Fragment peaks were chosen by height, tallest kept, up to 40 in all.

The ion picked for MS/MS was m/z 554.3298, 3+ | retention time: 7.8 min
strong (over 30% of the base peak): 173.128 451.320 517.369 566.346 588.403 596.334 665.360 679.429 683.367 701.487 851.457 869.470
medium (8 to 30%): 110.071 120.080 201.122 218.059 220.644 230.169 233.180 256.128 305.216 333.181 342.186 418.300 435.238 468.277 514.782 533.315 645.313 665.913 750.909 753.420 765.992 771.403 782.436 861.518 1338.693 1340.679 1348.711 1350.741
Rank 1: [+304.2071]-YQSVSLLDK[+304.2071] (confidence 0.99)
Chemical formula: C63[13C]14H127N13[15N]4O22
Mass error: -1.0 ppm
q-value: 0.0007
Protein: Leucyl-cystinyl aminopeptidase (LNPEP, Q9UIQ6)
Stretches of unproven order: none
Fragment annotation: int SL-CO = 173.128, int SL = 201.122, whole tag = 305.216, y1 = 451.320, b1 = 468.277, y2 = 566.346, b2 = 596.334, b3-H2O = 665.360, y3 = 679.429, b3 = 683.367, b4 = 782.436, b5-H2O = 851.457, b5 = 869.470

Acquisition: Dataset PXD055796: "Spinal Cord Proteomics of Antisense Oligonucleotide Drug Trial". Taxon: Homo sapiens. The sample: run type: fraction series; material: spinal cord tissue; extract: high-pH reversed-phase peptide fraction; fraction: 06. The protease used was trypsin. The instrument in this experiment was Orbitrap Astral; ions were fragmented by HCD.